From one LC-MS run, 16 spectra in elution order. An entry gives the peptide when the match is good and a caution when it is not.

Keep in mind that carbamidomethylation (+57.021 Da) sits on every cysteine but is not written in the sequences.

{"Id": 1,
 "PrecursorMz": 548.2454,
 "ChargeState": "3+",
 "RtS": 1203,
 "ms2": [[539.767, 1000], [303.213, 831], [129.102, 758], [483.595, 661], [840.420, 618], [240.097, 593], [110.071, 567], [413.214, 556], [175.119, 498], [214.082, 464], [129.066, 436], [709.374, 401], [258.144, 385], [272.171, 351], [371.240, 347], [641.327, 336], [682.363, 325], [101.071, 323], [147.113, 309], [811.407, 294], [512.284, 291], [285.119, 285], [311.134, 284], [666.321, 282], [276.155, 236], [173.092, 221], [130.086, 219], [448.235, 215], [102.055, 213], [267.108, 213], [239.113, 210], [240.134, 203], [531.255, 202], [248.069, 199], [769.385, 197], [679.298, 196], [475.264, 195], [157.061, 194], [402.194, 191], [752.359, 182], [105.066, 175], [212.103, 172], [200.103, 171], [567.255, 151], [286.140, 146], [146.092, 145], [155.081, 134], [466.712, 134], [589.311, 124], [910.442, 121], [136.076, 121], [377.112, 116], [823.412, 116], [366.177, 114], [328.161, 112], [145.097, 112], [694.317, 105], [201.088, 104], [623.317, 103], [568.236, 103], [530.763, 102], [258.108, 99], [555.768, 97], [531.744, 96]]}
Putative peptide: DGISCEASNPHGN[+0.9840]KR
Chance of being right: 98%
Modifications: deamidation on N13
Molecular formula: C64H103N23O26S
Share of listed intensity explained: 22%
From protein: Basal cell adhesion molecule (BCAM, P50895)
Location: 518-532
Peak assignments:
175.12 → y1
303.21 → y2
475.26 → y4
709.37 → y6
823.41 → y7
910.44 → y8
555.77 → y10++
679.30 → y12++
286.14 → b3
258.14 → a3
377.11 → int SCE
102.06 → imm E
110.07 → imm H

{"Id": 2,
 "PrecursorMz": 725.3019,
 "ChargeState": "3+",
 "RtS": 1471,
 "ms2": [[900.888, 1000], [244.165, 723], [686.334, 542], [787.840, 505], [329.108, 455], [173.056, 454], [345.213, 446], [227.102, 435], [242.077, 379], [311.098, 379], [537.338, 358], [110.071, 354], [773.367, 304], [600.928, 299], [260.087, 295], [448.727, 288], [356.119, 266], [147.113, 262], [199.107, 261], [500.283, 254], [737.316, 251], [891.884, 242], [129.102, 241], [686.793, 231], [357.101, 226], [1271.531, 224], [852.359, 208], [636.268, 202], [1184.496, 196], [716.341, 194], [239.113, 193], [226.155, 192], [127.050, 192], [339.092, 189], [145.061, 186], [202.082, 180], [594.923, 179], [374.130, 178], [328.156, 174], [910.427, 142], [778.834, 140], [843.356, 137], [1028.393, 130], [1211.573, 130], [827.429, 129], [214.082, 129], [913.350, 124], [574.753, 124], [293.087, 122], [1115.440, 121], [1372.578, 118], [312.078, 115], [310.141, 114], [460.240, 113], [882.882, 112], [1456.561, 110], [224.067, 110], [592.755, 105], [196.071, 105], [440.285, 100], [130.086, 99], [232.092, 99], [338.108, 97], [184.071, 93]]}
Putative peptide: N[+0.9840]GSNPETTTSGGCHSPEDTPK
Chance of being right: 99%
Modifications: deamidation on N1
Molecular formula: C85H132N26O39S
Share of listed intensity explained: 67%
From protein: Golgin subfamily A member 2 (GOLGA2, Q08379)
Location: 52-72
Peak assignments:
147.11 → y1
244.17 → y2
345.21 → y3
460.24 → y4
686.33 → y6
773.37 → y7
910.43 → y8
1184.50 → y11
592.76 → y11++
1271.53 → y12
636.27 → y12++
1372.58 → y13
686.79 → y13++
737.32 → y14++
787.84 → y15++
852.36 → y16++
900.89 → y17++
173.06 → b2
260.09 → b3
374.13 → b4
129.10 → y1-H2O
130.09 → y1-NH3
226.16 → y2-H2O
778.83 → y15-H2O++
843.36 → y16-H2O++
891.88 → y17-H2O++
242.08 → b3-H2O
356.12 → b4-H2O
357.10 → b4-NH3
145.06 → a2
232.09 → a3
184.07 → int SN-H2O
199.11 → int TP
202.08 → int SN
227.10 → int PE
110.07 → imm H

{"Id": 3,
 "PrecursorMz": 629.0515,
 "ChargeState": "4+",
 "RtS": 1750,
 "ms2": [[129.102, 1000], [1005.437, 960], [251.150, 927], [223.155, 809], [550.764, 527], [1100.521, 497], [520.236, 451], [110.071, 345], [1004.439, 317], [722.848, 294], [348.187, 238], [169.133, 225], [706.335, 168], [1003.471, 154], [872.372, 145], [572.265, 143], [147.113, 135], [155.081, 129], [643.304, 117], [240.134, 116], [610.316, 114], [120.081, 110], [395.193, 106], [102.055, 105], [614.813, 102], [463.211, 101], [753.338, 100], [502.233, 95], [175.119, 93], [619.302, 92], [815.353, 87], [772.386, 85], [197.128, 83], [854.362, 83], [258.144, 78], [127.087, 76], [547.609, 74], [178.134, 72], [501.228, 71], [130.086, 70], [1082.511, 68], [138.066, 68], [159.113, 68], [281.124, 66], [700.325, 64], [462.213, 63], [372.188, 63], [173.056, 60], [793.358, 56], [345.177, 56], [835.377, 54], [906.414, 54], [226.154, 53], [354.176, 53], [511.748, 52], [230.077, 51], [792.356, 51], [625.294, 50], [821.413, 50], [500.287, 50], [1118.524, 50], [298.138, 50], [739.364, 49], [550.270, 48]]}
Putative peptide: GGKEEAAGDGPVSEKPPAESVGN[+0.9840]GGSK as its M+1 isotope
Chance of being right: 90%
Modifications: deamidation on N23
Molecular formula: C103H166N30O43
Share of listed intensity explained: 51%
From protein: OTU domain-containing protein 7B (OTUD7B, Q6GQQ9)
Location: 561-587
Peak assignments:
147.11 → y1
348.19 → y4
463.21 → y5
520.24 → y6
619.30 → y7
706.34 → y8
835.38 → y9
906.41 → y10
1003.47 → y11
502.23 → y11++
1100.52 → y12
550.76 → y12++
614.81 → y13++
722.85 → y15++
772.39 → y16++
547.61 → y17+++
372.19 → b4
501.23 → b5
572.27 → b6
643.30 → b7
700.33 → b8
815.35 → b9
872.37 → b10
129.10 → y1-H2O
130.09 → y1-NH3
1082.51 → y12-H2O
354.18 → b4-H2O
625.29 → b7-H2O
854.36 → b10-H2O
230.08 → int GDG
298.14 → int PAE
345.18 → int SEK
395.19 → int PPAE
102.06 → imm E

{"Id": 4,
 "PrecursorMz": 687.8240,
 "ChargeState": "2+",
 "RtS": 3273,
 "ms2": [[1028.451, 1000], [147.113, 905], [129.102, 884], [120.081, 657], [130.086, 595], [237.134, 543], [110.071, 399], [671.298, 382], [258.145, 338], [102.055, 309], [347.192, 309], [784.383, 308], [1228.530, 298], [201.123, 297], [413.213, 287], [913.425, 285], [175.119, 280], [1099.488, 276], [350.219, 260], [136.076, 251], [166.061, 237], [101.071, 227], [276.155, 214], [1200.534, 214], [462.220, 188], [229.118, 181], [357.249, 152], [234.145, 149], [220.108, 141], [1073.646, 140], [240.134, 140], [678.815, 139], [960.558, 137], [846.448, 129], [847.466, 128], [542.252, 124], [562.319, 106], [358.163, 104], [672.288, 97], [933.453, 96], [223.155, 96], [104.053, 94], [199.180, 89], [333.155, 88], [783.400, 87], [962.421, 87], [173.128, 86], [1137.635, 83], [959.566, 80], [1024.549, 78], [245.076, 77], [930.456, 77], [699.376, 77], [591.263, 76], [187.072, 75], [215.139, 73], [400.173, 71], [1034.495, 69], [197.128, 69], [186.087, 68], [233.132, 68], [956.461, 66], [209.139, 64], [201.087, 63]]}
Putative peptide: [+27.9949]-RLDEELEDAEK
Chance of being right: 80%
Peak assignments:
147.11 → y1
276.16 → y2
347.19 → y3
462.22 → y4
591.26 → y5
962.42 → y8
413.21 → b3
542.25 → b4
671.30 → b5
784.38 → b6
913.43 → b7
1028.45 → b8
1099.49 → b9
1228.53 → b10
129.10 → y1-H2O
130.09 → y1-NH3
258.15 → y2-H2O
1200.53 → a10
678.82 → precursor-H2O++
187.07 → int DA
201.09 → int AE
201.12 → int LD-CO
229.12 → int LD
245.08 → int DE
358.16 → int LDE
102.06 → imm E

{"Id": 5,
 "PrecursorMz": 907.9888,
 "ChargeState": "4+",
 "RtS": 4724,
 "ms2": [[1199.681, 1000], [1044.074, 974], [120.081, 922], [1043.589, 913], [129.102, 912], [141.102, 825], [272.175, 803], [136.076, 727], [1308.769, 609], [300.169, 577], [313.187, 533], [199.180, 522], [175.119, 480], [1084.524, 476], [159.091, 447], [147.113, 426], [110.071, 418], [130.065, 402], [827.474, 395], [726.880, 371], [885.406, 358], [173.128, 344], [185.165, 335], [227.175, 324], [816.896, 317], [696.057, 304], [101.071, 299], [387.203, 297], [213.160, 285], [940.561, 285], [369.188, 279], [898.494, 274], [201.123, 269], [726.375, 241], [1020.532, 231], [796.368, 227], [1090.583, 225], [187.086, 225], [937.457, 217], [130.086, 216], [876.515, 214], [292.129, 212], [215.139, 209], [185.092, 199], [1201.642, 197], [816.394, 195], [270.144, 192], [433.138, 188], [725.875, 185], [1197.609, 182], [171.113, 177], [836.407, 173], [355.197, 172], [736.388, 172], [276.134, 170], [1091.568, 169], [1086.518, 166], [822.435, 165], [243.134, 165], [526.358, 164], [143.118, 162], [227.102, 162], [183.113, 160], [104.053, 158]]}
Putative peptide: LWSLGQDDMAIPSKPPAASPEKPSALLGNSLALPR as its M+1 isotope
Chance of being right: 90%
Modifications: none
Molecular formula: C162H263N43O49S
Share of listed intensity explained: 34%
From protein: DENN domain-containing protein 1A (DENND1A, Q8TEH3)
Location: 638-672
Peak assignments:
175.12 → y1
272.18 → y2
827.47 → y8
940.56 → y9
1308.77 → y13
1043.59 → y21++
696.06 → y21+++
1199.68 → y24++
300.17 → b2
387.20 → b3
1020.53 → b30+++
313.19 → int PSK
355.20 → int PEK
433.14 → int DDMA
101.07 → imm Q
104.05 → imm M
159.09 → imm W

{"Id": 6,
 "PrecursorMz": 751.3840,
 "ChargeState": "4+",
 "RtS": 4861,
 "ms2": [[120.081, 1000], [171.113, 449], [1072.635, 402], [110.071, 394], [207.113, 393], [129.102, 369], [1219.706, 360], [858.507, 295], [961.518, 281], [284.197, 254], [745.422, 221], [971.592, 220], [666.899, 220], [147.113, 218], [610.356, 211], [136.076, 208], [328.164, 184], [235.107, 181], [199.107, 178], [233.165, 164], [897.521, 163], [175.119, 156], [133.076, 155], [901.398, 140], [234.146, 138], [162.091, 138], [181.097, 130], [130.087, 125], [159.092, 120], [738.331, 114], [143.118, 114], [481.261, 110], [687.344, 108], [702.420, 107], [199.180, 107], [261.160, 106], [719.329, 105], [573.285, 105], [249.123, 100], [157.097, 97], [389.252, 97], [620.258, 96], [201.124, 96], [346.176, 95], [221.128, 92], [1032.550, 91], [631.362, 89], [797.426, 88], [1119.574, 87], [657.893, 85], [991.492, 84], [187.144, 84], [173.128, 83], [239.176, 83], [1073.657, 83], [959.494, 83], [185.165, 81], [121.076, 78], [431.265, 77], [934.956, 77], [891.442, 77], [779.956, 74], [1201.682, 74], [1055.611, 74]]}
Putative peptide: FSPTFINNVISHTGTEHSAPAWM[+15.9949]LLSK as its M+1 isotope
Chance of being right: 80%
Peak assignments:
147.11 → y1
234.15 → y2
961.52 → y8
481.26 → y8++
1032.55 → y9
1119.57 → y10
891.44 → y16++
934.96 → y17++
991.49 → y18++
235.11 → b2
129.10 → y1-H2O
130.09 → y1-NH3
897.52 → y8-CH4SO
959.49 → y18-CH4SO++
207.11 → a2
328.16 → int PTF-H2O
346.18 → int PTF
687.34 → int PTFINN
110.07 → imm H
120.08 → imm F
159.09 → imm W

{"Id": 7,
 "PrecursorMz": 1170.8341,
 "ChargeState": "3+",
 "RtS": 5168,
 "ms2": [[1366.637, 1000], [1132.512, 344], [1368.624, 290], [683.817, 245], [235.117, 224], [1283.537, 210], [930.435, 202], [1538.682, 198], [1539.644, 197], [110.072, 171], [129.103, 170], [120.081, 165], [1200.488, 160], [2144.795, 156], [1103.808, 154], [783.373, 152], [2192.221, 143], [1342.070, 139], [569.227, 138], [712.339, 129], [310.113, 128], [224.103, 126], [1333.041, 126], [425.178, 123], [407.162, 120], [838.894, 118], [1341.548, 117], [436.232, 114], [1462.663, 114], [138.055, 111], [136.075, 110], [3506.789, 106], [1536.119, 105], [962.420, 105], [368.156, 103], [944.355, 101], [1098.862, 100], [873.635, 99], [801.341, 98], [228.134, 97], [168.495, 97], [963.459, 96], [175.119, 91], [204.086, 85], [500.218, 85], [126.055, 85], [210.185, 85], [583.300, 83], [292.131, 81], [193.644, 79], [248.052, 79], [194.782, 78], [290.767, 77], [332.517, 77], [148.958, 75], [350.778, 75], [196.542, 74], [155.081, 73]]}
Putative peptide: GSGPSGGSGGGAN[+0.9840]GTSFSYTFHGDPHAMFAEFFGGR as its M+1 isotope
Chance of being right: 90%
Modifications: deamidation on N13
Molecular formula: C154H209N43O51S
Share of listed intensity explained: 49%
From protein: DnaJ homolog subfamily B member 1 (DNAJB1, P25685)
Location: 74-109
Peak assignments:
175.12 → y1
436.23 → y4
583.30 → y5
712.34 → y6
783.37 → y7
930.44 → y8
1132.51 → y10
1366.64 → y12
683.82 → y12++
1538.68 → y14
962.42 → y17++
500.22 → b7
944.36 → b13
368.16 → b5-H2O
425.18 → b6-H2O
569.23 → b8-H2O
155.08 → int GP
235.12 → int PH
310.11 → int HGD
110.07 → imm H
120.08 → imm F
136.08 → imm Y

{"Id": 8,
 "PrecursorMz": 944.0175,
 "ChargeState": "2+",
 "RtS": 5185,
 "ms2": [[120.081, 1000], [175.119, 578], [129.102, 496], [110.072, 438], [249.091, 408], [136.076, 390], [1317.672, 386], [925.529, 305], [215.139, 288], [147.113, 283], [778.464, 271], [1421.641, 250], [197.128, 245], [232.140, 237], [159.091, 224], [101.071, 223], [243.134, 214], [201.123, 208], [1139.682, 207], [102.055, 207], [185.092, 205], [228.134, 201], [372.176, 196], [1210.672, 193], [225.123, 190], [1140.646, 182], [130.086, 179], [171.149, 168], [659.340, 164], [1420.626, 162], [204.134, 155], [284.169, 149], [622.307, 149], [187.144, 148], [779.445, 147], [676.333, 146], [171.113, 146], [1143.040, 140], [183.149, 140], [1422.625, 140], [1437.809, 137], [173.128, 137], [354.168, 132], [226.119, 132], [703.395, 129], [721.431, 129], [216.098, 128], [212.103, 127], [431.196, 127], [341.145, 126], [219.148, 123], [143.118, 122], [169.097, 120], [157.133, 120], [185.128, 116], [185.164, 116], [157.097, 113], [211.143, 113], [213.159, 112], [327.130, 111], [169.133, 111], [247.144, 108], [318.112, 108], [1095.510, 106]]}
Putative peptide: M[+15.9949]TSLNLATIFGPNLLHK as its M+1 isotope
Chance of being right: 99%
Modifications: oxidation on M1
Molecular formula: C85H140N22O24S
Share of listed intensity explained: 35%
From protein: Rho GTPase-activating protein 6 (ARHGAP6, O43182)
Location: 549-565
Peak assignments:
147.11 → y1
284.17 → y2
721.43 → y6
778.46 → y7
925.53 → y8
1210.67 → y11
1437.81 → y13
249.09 → b2
676.33 → b6
129.10 → y1-H2O
130.09 → y1-NH3
185.09 → b2-CH4SO
318.11 → b3-H2O
431.20 → b4-H2O
110.07 → imm H
120.08 → imm F

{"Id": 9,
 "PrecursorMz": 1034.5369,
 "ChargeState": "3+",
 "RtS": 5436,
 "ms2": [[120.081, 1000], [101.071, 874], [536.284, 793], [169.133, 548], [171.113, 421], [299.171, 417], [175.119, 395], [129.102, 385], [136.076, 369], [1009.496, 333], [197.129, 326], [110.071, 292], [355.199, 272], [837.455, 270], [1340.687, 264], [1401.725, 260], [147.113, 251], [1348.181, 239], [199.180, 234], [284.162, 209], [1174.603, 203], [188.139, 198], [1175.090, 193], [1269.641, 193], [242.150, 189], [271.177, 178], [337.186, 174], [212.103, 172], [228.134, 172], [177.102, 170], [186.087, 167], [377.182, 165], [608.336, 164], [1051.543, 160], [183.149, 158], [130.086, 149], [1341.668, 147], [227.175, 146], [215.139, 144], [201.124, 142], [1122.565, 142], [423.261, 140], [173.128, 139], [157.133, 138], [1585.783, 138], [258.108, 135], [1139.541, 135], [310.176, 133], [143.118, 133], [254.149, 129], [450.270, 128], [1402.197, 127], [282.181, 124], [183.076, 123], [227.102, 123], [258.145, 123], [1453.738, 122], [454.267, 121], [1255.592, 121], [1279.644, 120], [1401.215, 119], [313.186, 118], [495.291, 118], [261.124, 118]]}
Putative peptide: LGQPVSAVAALQADGHMIAFLGDTQGQLYK as its M+2 isotope
Chance of being right: 90%
Modifications: none
Molecular formula: C138H219N37O42S
Share of listed intensity explained: 54%
From protein: Plexin-B3 (PLXNB3, Q9ULL4)
Location: 393-422
Peak assignments:
147.11 → y1
310.18 → y2
423.26 → y3
608.34 → y5
837.46 → y7
1009.50 → y9
1122.57 → y10
1269.64 → y11
1340.69 → y12
1174.60 → y22++
1401.22 → y27++
171.11 → b2
299.17 → b3
495.29 → b5
129.10 → y1-H2O
130.09 → y1-NH3
143.12 → a2
271.18 → a3
242.15 → int AVA
258.15 → int VSA
284.16 → int PVS
313.19 → int ALQ
355.20 → int PVSA
454.27 → int PVSAV
101.07 → imm Q
110.07 → imm H
120.08 → imm F
136.08 → imm Y
1401.73 → y27++ iso1

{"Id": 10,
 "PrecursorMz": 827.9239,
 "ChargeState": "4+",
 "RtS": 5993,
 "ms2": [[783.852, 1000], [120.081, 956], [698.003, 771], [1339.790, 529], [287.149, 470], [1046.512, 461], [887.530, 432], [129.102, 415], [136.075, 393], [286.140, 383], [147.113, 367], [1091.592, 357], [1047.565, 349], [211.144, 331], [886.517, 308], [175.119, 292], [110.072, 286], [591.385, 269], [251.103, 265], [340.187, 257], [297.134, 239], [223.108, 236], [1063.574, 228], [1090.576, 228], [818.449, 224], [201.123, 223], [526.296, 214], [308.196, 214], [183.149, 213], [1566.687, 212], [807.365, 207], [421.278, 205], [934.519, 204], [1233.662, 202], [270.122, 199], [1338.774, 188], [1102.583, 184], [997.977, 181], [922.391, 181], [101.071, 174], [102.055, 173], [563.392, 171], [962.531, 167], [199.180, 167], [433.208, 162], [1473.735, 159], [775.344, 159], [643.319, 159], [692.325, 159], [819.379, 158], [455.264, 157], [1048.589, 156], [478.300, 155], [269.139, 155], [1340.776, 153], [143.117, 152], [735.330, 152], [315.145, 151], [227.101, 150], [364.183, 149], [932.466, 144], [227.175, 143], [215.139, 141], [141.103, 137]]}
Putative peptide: TGATFFPPLLGIPPLFAPPAQNHDSSSFHSR as its M+2 isotope
Chance of being right: 90%
Modifications: none
Molecular formula: C154H224N40O42
Share of listed intensity explained: 38%
From protein: Bromodomain adjacent to zinc finger domain protein 2B (BAZ2B, Q9UIF8)
Location: 125-155
Peak assignments:
175.12 → y1
807.37 → y7
922.39 → y8
735.33 → y13++
1566.69 → y14
783.85 → y14++
819.38 → y15++
997.98 → y18++
1046.51 → y19++
698.00 → y19+++
1102.58 → b11
775.34 → y14-NH3++
308.20 → int PPL
421.28 → int PPLL
455.26 → int FPPL
478.30 → int PPLLG
591.39 → int PPLLGI
101.07 → imm Q
110.07 → imm H
120.08 → imm F

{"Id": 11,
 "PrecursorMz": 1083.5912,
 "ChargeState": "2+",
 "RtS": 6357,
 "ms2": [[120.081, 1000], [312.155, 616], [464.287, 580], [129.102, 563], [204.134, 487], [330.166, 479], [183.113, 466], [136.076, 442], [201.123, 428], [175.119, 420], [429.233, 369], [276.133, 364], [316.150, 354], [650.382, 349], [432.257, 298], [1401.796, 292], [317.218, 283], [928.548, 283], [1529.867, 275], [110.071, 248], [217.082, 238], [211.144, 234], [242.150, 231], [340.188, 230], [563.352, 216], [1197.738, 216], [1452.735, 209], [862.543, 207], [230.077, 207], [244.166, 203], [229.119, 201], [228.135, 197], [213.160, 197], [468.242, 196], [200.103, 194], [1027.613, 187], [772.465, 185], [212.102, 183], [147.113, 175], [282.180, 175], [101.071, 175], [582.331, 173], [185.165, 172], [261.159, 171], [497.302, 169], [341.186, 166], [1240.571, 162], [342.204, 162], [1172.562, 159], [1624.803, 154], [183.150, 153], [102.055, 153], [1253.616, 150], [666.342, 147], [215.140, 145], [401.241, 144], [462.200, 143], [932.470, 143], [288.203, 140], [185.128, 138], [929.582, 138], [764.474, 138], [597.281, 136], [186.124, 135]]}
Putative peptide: LSEVLGLNDETMVLSVFIGK as its M+2 isotope
Chance of being right: 99%
Modifications: none
Molecular formula: C97H162N22O31S
Share of listed intensity explained: 45%
From protein: Exportin-7 (XPO7, Q9UIA9)
Location: 576-595
Peak assignments:
147.11 → y1
204.13 → y2
317.22 → y3
464.29 → y4
563.35 → y5
650.38 → y6
862.54 → y8
1452.74 → y13
201.12 → b2
330.17 → b3
429.23 → b4
129.10 → y1-H2O
186.12 → y2-H2O
183.11 → b2-H2O
312.16 → b3-H2O
401.24 → a4
316.15 → int SEV
342.20 → int EVL
102.06 → imm E
120.08 → imm F

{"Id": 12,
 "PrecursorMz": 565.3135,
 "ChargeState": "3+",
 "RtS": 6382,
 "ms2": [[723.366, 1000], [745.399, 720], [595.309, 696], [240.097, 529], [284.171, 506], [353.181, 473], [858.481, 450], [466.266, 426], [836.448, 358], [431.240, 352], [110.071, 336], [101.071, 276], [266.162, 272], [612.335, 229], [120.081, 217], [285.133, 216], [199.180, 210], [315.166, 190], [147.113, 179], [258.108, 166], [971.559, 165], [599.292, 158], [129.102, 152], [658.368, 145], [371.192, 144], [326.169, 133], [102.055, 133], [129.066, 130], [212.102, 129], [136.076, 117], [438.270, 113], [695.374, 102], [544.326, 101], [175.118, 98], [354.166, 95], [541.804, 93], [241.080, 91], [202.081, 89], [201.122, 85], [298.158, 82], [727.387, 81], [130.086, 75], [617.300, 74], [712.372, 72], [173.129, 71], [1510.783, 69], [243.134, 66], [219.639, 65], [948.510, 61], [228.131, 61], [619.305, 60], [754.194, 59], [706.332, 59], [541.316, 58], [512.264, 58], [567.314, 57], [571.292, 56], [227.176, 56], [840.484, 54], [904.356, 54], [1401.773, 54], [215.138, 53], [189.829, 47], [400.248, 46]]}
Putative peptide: not identified

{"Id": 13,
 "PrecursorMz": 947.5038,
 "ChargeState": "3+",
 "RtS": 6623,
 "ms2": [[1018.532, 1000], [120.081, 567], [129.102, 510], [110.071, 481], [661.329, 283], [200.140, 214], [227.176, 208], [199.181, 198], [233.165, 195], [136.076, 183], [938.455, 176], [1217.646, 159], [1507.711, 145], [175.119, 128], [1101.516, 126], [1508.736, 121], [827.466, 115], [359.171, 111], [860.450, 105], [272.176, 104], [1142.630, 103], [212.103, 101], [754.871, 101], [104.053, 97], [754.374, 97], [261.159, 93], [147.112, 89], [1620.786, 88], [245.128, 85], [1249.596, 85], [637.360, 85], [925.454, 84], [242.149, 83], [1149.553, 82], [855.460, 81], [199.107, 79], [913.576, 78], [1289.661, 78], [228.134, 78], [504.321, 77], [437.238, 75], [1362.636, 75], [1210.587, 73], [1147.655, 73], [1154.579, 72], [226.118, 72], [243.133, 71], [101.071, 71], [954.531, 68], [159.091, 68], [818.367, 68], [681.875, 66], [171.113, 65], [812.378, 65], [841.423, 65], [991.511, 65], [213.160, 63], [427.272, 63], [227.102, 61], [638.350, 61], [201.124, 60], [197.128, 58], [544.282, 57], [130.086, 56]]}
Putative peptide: FIPPELSIWDYFIAKPFLPSSQSR as its M+2 isotope
Chance of being right: 75%
Peak assignments:
175.12 → y1
661.33 → y6
1018.53 → y9
1217.65 → y11
1289.66 → y22++
261.16 → b2
1508.74 → b12
245.13 → y2-NH3
233.17 → a2
437.24 → int IPPE
101.07 → imm Q
120.08 → imm F
136.08 → imm Y
159.09 → imm W

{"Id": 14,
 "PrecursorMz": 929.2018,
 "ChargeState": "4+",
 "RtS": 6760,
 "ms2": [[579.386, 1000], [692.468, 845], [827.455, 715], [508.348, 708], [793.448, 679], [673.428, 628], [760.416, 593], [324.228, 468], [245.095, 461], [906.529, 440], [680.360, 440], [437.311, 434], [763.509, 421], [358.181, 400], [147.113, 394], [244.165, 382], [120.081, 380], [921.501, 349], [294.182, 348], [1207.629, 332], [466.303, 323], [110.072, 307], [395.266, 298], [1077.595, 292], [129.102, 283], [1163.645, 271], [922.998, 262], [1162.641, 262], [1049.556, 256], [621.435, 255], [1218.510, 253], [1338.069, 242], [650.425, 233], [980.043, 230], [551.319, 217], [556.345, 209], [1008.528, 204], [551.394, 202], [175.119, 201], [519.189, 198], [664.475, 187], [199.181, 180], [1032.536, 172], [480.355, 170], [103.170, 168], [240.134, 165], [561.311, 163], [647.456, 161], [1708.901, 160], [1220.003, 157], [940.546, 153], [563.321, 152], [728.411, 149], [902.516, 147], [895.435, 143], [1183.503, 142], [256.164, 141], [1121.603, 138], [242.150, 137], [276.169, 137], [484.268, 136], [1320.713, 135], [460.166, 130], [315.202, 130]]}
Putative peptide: DSQEFPLHCGESQFFHTTSEALGSLLLESGIFK as its M+2 isotope
Chance of being right: 90%
Modifications: only the fixed ones
Molecular formula: C166H247N41O54S
Share of listed intensity explained: 23%
From protein: Beta/gamma crystallin domain-containing protein 1 (CRYBG1, Q9Y4K1)
Location: 71-103
Peak assignments:
147.11 → y1
294.18 → y2
551.32 → y5
680.36 → y6
793.45 → y7
906.53 → y8
460.17 → b4
1218.51 → b21++
129.10 → y1-H2O
276.17 → y2-H2O
1338.07 → b24-H2O++
242.15 → int ALG
110.07 → imm H
120.08 → imm F

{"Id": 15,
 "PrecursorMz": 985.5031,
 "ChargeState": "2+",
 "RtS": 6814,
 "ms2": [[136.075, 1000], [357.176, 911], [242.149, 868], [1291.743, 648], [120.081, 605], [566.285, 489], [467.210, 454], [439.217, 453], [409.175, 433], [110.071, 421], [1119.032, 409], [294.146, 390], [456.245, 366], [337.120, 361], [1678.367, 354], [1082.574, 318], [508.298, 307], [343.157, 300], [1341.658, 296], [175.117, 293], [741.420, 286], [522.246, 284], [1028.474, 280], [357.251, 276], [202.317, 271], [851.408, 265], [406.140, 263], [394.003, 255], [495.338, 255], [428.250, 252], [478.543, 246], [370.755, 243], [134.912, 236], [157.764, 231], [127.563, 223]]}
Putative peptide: IQDVLQMLLTEYLDM[+15.9949]K as its M+1 isotope
Chance of being right: 55%
Could also be: IQDVLQ[+0.9840]MLLTEYLDM[+15.9949]K (5%)
Peak assignments, assuming the first:
294.15 → y2
409.18 → y3
242.15 → b2
357.18 → b3
456.25 → b4
851.41 → y7-CH4SO
439.22 → b4-NH3
428.25 → a4
136.08 → imm Y

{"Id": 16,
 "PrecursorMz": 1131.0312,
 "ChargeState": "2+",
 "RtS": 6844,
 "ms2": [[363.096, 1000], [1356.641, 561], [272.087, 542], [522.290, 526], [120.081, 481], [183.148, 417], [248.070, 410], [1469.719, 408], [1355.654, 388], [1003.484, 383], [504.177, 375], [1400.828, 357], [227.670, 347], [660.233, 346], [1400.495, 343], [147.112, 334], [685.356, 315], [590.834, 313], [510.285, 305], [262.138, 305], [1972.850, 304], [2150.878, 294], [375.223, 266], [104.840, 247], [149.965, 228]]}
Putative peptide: SCDLDSLISTFTYAYFLDK as its M+2 isotope
Chance of being right: 90%
Modifications: only the fixed ones
Molecular formula: C103H151N21O34S
Share of listed intensity explained: 52%
From protein: Protein prune homolog 2 (PRUNE2, Q8WUY3)
Location: 29-47
Peak assignments:
147.11 → y1
262.14 → y2
375.22 → y3
522.29 → y4
685.36 → y5
1355.65 → y11
248.07 → b2
363.10 → b3
1003.48 → y8-NH3
660.23 → b6-H2O
504.18 → int CDLD
120.08 → imm F

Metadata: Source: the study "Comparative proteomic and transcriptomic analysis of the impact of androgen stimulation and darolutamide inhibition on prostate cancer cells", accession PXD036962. Organism of origin: Homo sapiens. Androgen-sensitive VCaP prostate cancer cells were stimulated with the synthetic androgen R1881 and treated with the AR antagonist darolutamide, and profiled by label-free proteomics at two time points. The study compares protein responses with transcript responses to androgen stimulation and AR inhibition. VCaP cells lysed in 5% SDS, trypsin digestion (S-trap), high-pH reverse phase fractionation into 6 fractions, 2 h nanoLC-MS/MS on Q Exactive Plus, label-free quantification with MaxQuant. Experimental condition: strain: VCaP; material: prostate cancer cell line. Protein cleavage by trypsin. Spectra from Q Exactive Plus, fragmentation method HCD.